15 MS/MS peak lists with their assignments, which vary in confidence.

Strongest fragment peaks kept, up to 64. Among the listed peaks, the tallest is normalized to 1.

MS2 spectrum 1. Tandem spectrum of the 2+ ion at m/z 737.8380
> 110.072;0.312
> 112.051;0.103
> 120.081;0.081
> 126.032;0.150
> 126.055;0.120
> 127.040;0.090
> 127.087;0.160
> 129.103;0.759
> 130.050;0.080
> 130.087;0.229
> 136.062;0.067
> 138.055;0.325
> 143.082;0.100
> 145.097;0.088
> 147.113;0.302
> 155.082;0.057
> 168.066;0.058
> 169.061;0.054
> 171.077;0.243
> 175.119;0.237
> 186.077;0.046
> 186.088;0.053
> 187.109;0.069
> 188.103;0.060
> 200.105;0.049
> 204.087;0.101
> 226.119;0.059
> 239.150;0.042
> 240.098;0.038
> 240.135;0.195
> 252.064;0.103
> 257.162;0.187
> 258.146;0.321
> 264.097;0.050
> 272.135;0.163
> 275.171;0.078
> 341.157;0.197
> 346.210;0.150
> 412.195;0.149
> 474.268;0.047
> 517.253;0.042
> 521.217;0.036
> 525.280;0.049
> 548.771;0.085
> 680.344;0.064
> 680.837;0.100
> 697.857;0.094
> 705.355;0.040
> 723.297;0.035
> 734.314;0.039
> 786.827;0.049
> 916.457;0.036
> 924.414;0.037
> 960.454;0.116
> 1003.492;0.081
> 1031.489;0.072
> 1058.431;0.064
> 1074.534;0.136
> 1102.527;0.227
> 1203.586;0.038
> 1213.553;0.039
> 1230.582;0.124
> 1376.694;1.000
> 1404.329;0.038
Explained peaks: y1 +K = 147.11; y2 +Q = 275.17; y3 +A = 346.21; y5 +GA = 474.27; y8 +GSS = 705.36; b2 +RD = 272.14; b10 = 1058.43; y1-18 = 129.10; y1-17 = 130.09; y2-18 = 257.16; y2-17 = 258.15; b3-98 = 341.16; b4-98 = 412.20; b5-98 = 525.28; b10-98 = 960.45; b11-98 = 1031.49; b12-98 = 1102.53; b13-98 = 1230.58; internal GAA = 200.11; imm F = 120.08
Putative IDs:
#1 RDS[Phospho]ALFGSSGAAQK | 99%
Calculated monoisotopic mass: 1473.6613 Da
Cleavages seen: 7 of 13
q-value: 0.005
Protein: non-specific serine/threonine protein kinase (A0A913YMA5)
Organism: Exaiptasia diaphana
Residues the ladder does not order: R1-D2, S3-F6, G7-S9

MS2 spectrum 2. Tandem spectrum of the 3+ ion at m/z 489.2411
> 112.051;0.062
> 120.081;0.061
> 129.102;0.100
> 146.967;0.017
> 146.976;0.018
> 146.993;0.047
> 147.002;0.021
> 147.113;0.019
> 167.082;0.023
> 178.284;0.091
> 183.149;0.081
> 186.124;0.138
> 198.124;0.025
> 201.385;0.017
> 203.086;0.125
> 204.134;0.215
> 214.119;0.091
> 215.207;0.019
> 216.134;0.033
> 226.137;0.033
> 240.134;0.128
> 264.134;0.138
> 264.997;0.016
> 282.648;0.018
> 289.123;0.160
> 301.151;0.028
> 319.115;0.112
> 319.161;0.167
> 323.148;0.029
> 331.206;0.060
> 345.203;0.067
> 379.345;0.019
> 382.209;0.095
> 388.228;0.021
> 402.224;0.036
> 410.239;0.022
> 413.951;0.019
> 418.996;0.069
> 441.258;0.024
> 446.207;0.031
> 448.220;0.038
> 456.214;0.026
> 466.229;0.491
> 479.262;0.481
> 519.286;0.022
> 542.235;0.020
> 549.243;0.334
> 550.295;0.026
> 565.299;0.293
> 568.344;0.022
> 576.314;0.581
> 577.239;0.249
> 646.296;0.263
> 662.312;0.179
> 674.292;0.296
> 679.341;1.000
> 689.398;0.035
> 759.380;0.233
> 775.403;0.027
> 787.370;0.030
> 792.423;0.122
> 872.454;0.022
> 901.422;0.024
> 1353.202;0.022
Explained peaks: y1 +K = 147.11; y2 +G = 204.13; y3 +D = 319.16; y4 +F = 466.23; y5 +V = 565.30; y6 +N = 679.34; y7 +I = 792.42; b2 +SK = 216.13; b5 +S[Phospho]PP = 577.24; b5^2 = 289.12; b6 +P = 674.29; b7 +I = 787.37; b8 +N = 901.42; y1-18 = 129.10; y2-18 = 186.12; y3-18 = 301.15; y4-18 = 448.22; y6-17 = 662.31; y7-17 = 775.40; y8-17 = 872.45; b2-18 = 198.12; b4-98 = 382.21; b5-98 = 479.26; b5-98^2 = 240.13; b6-98 = 576.31; b7-98 = 689.40; b7-98^2 = 345.20; b8-98^2 = 402.22; a5 = 549.24; a6 = 646.30; a7 = 759.38; internal NV = 214.12; imm F = 120.08
Putative IDs:
#1 SKS[Phospho]PPPINVFDGK | 90%
#2 S[Phospho]KSPPPINVFDGK | 5%
Calculated monoisotopic mass: 1464.7014 Da
Cleavages seen: 9 of 12
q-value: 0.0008
Protein: non-specific serine/threonine protein kinase (A0A913YMA5)
Organism: Exaiptasia diaphana
Residues the ladder does not order: S1-K2, S3-P5

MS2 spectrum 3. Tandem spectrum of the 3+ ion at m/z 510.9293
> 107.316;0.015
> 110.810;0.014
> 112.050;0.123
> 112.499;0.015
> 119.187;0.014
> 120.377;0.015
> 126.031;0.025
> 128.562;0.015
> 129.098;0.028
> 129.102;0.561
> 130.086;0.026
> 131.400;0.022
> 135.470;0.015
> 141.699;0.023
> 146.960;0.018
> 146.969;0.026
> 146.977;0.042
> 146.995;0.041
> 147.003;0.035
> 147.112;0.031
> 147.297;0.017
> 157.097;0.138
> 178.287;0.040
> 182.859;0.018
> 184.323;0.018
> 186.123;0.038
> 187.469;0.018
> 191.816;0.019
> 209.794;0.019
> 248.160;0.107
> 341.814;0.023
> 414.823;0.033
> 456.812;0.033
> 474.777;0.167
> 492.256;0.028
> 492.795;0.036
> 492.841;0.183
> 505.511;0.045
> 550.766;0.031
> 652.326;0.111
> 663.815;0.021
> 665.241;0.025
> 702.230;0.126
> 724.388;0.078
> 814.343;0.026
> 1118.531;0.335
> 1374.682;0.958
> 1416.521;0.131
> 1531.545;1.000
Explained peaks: y1 +K = 147.11; y2 +T = 248.16; y6 = 724.39; y9 +PC[Carbamidomethyl]H = 1118.53; y11^2 +GK = 652.33; y12 +A = 1374.68; b2 +GV = 157.10; y1-17 = 130.09; y9-18^2 = 550.77; a2 = 129.10; internal GK = 186.12
Putative IDs:
#1 GVAGKPC[Carbamidomethyl]HFTVETK | 90%
Calculated monoisotopic mass: 1529.7660 Da
Cleavages seen: 6 of 13
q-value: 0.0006
Residues the ladder does not order: G1-V2, G4-K5, P6-H8, F9-E12

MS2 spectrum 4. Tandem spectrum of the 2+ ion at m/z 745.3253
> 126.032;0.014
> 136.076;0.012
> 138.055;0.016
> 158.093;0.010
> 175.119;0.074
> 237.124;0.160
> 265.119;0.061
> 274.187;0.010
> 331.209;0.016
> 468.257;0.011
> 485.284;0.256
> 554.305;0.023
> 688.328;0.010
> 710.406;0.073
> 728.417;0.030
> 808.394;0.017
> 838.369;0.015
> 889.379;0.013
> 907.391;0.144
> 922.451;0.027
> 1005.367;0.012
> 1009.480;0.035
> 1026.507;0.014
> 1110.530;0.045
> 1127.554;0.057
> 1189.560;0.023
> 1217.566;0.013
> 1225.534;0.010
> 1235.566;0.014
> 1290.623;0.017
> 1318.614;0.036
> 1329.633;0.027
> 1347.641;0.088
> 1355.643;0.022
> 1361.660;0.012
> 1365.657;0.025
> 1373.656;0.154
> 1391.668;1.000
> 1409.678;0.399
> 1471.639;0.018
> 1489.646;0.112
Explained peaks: y1 +R = 175.12; y2 +V = 274.19; y3 +G = 331.21; y5 +PG = 485.28; y12 = 1225.53; b2 +TY = 265.12; b8 = 838.37; b9 +S[Phospho] = 1005.37; y1-17 = 158.09; y5-17 = 468.26; y6-98 = 554.31; y7-98 = 710.41; y11-98 = 1026.51; y12-98 = 1127.55; y13-98 = 1290.62; b9-98 = 907.39; b13-98 = 1217.57; a2 = 237.12; precursor = 1489.65; imm Y = 136.08
Putative IDs:
#1 TYTSGGDRS[Phospho]PGGVR | 99%
Calculated monoisotopic mass: 1488.6358 Da
Cleavages seen: 6 of 13
Protein: SCP domain-containing protein (A0A913YQE2)
Organism: Exaiptasia diaphana
Residues the ladder does not order: T1-Y2, T3-R8, P10-G11

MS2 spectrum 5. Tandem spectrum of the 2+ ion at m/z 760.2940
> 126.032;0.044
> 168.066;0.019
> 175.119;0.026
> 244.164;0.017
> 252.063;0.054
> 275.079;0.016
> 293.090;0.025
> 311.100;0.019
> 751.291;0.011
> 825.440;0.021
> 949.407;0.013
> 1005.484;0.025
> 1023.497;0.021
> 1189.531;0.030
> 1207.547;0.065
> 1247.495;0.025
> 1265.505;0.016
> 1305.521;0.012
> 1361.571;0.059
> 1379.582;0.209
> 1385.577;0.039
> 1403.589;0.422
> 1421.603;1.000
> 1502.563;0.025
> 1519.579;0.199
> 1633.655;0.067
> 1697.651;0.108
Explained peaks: y1 +R = 175.12; y7 = 1023.50; y9 +S[Phospho]D = 1305.52; y7-18 = 1005.48; y9-98 = 1207.55; b10-98 = 1247.50; precursor-18^2 = 751.29; precursor = 1519.58
Putative IDs:
#1 [Acetyl]-GDS[Phospho]DEEYDRRR | 90%
Calculated monoisotopic mass: 1518.5736 Da
Cleavages seen: 3 of 10
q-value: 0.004
Residues the ladder does not order: G1-D2, S3-D4, E5-R10

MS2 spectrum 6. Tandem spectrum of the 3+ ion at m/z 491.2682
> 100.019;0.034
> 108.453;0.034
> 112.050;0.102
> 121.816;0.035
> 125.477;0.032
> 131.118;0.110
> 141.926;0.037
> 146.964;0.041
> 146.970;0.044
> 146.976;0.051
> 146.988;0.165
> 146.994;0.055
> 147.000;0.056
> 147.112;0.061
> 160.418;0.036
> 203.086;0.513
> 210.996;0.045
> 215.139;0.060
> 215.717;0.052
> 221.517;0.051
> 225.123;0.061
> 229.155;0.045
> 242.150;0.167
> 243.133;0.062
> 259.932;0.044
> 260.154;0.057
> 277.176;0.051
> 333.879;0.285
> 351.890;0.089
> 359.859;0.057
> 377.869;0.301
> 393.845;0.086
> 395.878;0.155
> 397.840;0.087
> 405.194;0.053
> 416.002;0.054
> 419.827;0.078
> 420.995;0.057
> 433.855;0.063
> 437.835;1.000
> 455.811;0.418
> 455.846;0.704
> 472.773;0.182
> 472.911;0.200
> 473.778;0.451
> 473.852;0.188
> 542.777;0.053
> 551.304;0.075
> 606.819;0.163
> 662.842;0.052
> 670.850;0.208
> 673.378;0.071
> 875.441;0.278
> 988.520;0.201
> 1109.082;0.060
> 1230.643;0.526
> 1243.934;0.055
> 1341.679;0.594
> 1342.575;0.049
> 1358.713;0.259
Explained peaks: y1 +K = 147.11; y5 = 673.38; y7 +SD = 875.44; y8 +L = 988.52; y9^2 +I = 551.30; y10 +E = 1230.64; y11 +Q = 1358.71; b2 +IQ = 242.15; y10-18^2 = 606.82; y11-17 = 1341.68; y11-18^2 = 670.85; b2-17 = 225.12
Putative IDs:
#1 IQEILSDHFNKK | 99%
Calculated monoisotopic mass: 1470.7831 Da
Cleavages seen: 7 of 11
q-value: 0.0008
Protein: Heat shock protein 70 (A0A913Y9W6)
Organism: Exaiptasia diaphana
Residues the ladder does not order: S6-D7, H8-K11

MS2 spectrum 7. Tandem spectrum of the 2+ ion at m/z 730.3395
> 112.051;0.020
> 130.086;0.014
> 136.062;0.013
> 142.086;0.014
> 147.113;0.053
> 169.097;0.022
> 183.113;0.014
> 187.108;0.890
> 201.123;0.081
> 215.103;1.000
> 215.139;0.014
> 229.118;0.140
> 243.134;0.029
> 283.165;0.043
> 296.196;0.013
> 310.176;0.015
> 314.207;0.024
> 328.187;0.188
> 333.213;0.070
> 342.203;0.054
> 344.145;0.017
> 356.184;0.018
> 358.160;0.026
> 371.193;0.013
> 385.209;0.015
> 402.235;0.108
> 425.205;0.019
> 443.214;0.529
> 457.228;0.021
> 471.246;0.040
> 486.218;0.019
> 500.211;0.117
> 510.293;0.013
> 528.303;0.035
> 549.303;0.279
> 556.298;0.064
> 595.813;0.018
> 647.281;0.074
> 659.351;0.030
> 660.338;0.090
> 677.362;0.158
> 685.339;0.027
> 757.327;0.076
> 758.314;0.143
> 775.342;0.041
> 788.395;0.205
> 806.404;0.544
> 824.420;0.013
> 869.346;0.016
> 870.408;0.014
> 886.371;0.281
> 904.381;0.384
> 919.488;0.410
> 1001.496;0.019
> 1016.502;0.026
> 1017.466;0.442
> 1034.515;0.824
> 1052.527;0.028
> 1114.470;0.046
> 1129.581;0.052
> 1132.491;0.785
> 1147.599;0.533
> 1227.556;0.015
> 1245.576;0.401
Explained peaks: y1 +K = 147.11; y3 +SV = 333.21; y4 +S[Phospho] = 500.21; y5 +F = 647.28; y6 +Q = 775.34; y7 +E = 904.38; y8 +I = 1017.47; y9 +D = 1132.49; y10 +L = 1245.58; b2 +DV = 215.10; b3 +L = 328.19; b4 +D = 443.21; b5 +I = 556.30; b6 +E = 685.34; y1-17 = 130.09; y4-98 = 402.24; y5-98 = 549.30; y6-98 = 677.36; y6-18 = 757.33; y6-17 = 758.31; y7-98 = 806.40; y7-18 = 886.37; y8-98 = 919.49; y9-98 = 1034.52; y10-98 = 1147.60; y10-18 = 1227.56; b3-18 = 310.18; b4-18 = 425.21; a2 = 187.11; a5 = 528.30; internal LD-28 = 201.12; internal IE-28 = 215.14; internal LD = 229.12; internal IE = 243.13; internal LDI = 342.20; internal DIE = 358.16; internal IEQ = 371.19; internal LDIE = 471.25; internal DIEQ = 486.22
Putative IDs:
#1 DVLDIEQFS[Phospho]SVK | 95%
Calculated monoisotopic mass: 1458.6643 Da
Cleavages seen: 9 of 11
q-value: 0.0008
Protein: G protein-coupled receptor kinase (A0A913XMY9)
Organism: Exaiptasia diaphana
Residues the ladder does not order: D1-V2, S10-V11

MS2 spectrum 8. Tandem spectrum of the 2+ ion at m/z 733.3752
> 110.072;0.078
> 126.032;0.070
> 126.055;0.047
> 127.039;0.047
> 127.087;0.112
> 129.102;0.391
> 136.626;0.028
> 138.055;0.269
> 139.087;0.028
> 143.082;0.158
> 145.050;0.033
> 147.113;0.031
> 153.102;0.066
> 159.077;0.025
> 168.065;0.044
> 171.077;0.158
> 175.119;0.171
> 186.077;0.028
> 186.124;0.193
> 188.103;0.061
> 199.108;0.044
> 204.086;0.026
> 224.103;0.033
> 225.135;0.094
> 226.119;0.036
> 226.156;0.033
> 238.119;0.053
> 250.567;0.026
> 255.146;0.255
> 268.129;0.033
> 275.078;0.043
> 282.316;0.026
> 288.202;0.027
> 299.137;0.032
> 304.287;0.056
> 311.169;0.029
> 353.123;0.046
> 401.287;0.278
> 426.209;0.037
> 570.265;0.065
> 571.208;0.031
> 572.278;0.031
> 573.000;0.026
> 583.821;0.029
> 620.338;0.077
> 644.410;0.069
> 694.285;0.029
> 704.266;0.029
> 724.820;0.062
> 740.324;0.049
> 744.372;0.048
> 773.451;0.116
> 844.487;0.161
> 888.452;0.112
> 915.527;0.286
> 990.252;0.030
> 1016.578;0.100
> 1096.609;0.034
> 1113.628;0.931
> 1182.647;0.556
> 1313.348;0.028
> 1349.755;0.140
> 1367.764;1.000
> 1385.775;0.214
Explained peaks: y1 +R = 175.12; y2 +L = 288.20; y3 +I = 401.29; y5 +KD = 644.41; y6 +E = 773.45; y7 +A = 844.49; y8 +A = 915.53; y9 +T = 1016.58; y10 +P = 1113.63; b2 +KG = 186.12; b3 +S[Phospho] = 353.12; y10-17 = 1096.61; y11-98 = 1182.65; y12-98^2 = 620.34; b3-98 = 255.15; internal AA = 143.08; internal PT = 199.11
Putative IDs:
#1 KGS[Phospho]PTAAEKDILR | 99%
Calculated monoisotopic mass: 1464.7338 Da
Cleavages seen: 10 of 12
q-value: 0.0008
Protein: Dynein axonemal heavy chain 7 (A0A913WS13)
Organism: Exaiptasia diaphana
Residues the ladder does not order: K1-G2, K9-D10

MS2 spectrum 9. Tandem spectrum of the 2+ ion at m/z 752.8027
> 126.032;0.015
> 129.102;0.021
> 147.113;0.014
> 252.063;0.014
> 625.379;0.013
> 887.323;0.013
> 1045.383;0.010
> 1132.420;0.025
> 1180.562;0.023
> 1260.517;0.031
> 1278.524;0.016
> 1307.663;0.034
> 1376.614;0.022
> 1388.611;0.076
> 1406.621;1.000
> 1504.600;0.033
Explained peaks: y1 +K = 147.11; y10 = 1180.56; y1-18 = 129.10; b7-98 = 887.32; b9-98 = 1045.38; b10-98 = 1132.42; b11-98 = 1260.52; precursor = 1504.60
Putative IDs:
#1 [Acetyl]-S[Phospho]DEEMRDASSKK | 90%
Calculated monoisotopic mass: 1503.5913 Da
Cleavages seen: 2 of 11
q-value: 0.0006
Residues the ladder does not order: S1-D2, E3-K11

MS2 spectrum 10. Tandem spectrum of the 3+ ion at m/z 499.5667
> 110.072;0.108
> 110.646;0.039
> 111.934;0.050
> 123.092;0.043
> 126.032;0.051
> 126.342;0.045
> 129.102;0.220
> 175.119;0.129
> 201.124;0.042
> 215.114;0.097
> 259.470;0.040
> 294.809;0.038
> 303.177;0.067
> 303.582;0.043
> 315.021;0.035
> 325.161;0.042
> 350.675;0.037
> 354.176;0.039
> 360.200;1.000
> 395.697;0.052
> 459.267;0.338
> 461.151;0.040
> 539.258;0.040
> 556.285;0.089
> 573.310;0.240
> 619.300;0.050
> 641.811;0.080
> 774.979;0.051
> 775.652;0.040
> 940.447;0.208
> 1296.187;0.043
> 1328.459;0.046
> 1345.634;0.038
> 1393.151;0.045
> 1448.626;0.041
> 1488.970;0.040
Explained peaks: y1 +R = 175.12; y3 +AG = 303.18; y4 +G = 360.20; y5 +V = 459.27; y6 +N = 573.31; y2-17 = 215.11; y6-17 = 556.29; b9-98 = 940.45; a2 = 201.12
Putative IDs:
#1 VERS[Phospho]PSSTNVGAGR | 55%
#2 VERSPS[Phospho]STNVGAGR | 20%
#3 VERSPSS[Phospho]TNVGAGR | 15%
Protein: Protein transport protein Sec61 subunit beta (A0A913WXU1)
Organism: Exaiptasia diaphana

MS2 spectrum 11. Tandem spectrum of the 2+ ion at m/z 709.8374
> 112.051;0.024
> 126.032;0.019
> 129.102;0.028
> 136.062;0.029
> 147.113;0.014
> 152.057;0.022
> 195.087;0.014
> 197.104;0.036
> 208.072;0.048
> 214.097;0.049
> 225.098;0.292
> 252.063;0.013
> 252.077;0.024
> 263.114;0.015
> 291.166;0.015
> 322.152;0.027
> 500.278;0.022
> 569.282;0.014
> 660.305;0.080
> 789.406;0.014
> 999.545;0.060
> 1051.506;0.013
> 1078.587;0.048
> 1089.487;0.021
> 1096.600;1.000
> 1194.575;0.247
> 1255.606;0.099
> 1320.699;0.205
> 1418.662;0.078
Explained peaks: y1 +K = 147.11; y3 +GS = 291.17; y11 = 1194.58; b2 +SH = 225.10; b3 +P = 322.15; y1-18 = 129.10; y8-98 = 789.41; y10-98 = 999.55; y10-98^2 = 500.28; y11-98 = 1096.60; a2 = 197.10; precursor = 1418.66
Putative IDs:
#1 SHPPLSQTLS[Phospho]GSK | 40%
#2 SHPPLS[Phospho]QTLSGSK | 30%
#3 SHPPLSQT[Phospho]LSGSK | 15%

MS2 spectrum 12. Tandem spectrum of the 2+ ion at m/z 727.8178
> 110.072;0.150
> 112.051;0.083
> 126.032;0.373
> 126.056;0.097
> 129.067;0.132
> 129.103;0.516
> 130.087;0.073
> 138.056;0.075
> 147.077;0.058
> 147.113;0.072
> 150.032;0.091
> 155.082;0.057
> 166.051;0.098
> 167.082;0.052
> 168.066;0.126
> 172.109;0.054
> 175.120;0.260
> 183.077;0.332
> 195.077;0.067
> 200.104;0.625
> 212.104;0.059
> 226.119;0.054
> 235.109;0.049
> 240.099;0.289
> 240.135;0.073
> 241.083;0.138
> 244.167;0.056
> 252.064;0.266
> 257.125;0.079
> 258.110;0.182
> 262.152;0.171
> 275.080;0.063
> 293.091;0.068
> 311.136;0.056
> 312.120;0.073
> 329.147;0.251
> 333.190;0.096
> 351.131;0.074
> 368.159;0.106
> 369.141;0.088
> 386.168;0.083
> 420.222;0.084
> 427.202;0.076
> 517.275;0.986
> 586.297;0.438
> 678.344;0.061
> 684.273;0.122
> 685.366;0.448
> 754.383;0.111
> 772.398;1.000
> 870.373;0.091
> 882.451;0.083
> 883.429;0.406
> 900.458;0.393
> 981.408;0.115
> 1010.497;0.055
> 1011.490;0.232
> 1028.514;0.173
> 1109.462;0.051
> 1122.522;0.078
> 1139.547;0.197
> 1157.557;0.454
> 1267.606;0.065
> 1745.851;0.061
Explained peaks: y1 +R = 175.12; y2 +S = 262.15; y3 +A = 333.19; y4 +S = 420.22; y5 +P = 517.28; y6 +S[Phospho] = 684.27; y8 +SV = 870.37; b2 +AQ = 200.10; b3 +E = 329.15; y6-98 = 586.30; y7-98 = 685.37; y8-98 = 772.40; y9-98 = 900.46; y9-17 = 981.41; y10-98 = 1028.51; y10-17 = 1109.46; y11-98 = 1157.56; b2-17 = 183.08; b3-18 = 311.14; b3-17 = 312.12; a2 = 172.11; internal QE-18 = 240.10; internal QQ = 257.13; internal QE = 258.11; internal QEQ-18 = 368.16; internal QEQ = 386.17
Putative IDs:
#1 AQEQQSVS[Phospho]PSASR | 99%
Calculated monoisotopic mass: 1453.6199 Da
Cleavages seen: 9 of 12
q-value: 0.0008
Residues the ladder does not order: A1-Q2, S6-V7

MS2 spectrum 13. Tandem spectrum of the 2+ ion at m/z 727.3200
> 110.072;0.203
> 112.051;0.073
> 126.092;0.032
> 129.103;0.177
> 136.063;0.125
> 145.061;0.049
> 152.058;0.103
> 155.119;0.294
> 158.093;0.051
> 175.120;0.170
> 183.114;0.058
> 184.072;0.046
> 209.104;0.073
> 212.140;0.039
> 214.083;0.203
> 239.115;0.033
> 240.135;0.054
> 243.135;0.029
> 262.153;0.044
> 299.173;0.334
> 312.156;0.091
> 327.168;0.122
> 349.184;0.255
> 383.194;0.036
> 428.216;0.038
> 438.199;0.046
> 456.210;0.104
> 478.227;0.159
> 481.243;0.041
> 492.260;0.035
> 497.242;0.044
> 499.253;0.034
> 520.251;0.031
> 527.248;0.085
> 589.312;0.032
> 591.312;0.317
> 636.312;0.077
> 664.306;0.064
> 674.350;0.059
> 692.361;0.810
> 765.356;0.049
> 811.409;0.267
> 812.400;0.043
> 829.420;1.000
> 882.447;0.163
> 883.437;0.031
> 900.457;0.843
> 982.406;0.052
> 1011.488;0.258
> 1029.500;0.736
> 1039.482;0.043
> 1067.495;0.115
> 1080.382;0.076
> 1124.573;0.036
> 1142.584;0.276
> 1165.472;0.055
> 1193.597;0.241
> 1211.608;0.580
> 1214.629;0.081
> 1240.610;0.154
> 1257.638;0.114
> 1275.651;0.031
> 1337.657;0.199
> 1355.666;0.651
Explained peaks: y1 +R = 175.12; y2 +S = 262.15; y3 +S = 349.18; y4 +E = 478.23; y5 +L = 591.31; y6 +T = 692.36; y7 +H = 829.42; y8 +A = 900.46; y9 +E = 1029.50; y10 +I = 1142.58; b2 +SG = 145.06; y1-17 = 158.09; y6-18 = 674.35; y7-18 = 811.41; y7-17 = 812.40; y8-18 = 882.45; y8-17 = 883.44; y9-18 = 1011.49; y10-18 = 1124.57; y11-98 = 1211.61; b3-98 = 214.08; b4-98 = 327.17; b5-98 = 456.21; b6-98 = 527.25; b7-98 = 664.31; b8-98 = 765.36; internal AH = 209.10; internal HT = 239.12; internal IE = 243.14; internal HTLE = 481.24; imm H = 110.07
Putative IDs:
#1 SGS[Phospho]IEAHTLESSR | 95%
Calculated monoisotopic mass: 1452.6246 Da
Cleavages seen: 11 of 12
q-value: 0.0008
Residues the ladder does not order: S1-G2

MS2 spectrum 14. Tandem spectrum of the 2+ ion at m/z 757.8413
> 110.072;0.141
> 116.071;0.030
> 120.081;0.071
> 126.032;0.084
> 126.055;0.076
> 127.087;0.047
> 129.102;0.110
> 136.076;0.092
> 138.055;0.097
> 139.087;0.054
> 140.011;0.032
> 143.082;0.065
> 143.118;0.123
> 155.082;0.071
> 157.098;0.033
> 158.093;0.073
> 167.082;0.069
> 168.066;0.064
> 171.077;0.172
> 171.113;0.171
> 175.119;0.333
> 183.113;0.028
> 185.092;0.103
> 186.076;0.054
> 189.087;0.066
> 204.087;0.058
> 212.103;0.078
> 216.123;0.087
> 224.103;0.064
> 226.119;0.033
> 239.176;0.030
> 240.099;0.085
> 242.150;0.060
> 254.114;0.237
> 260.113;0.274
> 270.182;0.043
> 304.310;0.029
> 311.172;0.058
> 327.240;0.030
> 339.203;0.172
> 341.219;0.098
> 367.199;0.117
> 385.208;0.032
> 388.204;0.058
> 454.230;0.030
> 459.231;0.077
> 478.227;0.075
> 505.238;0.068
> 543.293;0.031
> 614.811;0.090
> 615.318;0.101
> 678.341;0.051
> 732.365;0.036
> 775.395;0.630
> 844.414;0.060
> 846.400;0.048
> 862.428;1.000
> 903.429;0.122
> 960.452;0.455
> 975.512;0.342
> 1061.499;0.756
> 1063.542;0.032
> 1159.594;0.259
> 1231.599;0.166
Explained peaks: y1 +R = 175.12; y4 +STD = 478.23; y6 +SL = 678.34; y7 +P = 775.40; y7^2 = 388.20; y8 +S = 862.43; y9 +I = 975.51; y11 +PS = 1159.59; b2 +ST = 189.09; y1-17 = 158.09; y8-18 = 844.41; y12-98^2 = 614.81; b2-18 = 171.08; internal PSIS = 385.21; y12-98^2+i = 615.32
Putative IDs:
#1 STS[Phospho]PSISPSLSTDR | 98%
Calculated monoisotopic mass: 1513.6661 Da
Cleavages seen: 8 of 13
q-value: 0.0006
Protein: CUE domain-containing protein (A0A913XV39)
Organism: Exaiptasia diaphana
Residues the ladder does not order: S1-T2, P4-S5, S9-L10, S11-D13

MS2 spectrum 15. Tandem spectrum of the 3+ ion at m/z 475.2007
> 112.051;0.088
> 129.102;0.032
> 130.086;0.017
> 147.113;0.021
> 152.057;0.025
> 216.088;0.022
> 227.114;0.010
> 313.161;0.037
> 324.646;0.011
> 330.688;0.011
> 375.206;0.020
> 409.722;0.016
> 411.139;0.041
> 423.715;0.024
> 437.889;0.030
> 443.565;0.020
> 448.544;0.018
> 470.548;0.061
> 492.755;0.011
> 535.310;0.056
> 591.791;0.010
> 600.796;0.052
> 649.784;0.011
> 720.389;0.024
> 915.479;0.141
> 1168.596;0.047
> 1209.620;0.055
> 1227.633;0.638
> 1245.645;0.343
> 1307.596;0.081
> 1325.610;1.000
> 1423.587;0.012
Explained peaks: y4 = 535.31; y6^2 +VD = 375.21; b3 +SRS[Phospho] = 411.14; y7-98^2 = 409.72; y8-98 = 915.48; b2-17 = 227.11; b3-98 = 313.16; precursor = 1423.59
Putative IDs:
#1 SRS[Phospho]PS[Phospho]VDRFGR | 80%
#2 S[Phospho]RSPS[Phospho]VDRFGR | 10%
Protein: Arginine and glutamate-rich protein 1 (A0A913XQC1)
Organism: Exaiptasia diaphana

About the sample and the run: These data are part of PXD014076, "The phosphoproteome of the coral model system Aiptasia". Material from Exaiptasia diaphana was analysed. Digestion was done with trypsin. Processing: isotope clusters collapsed and converted to charge 1; other peaks left as measured.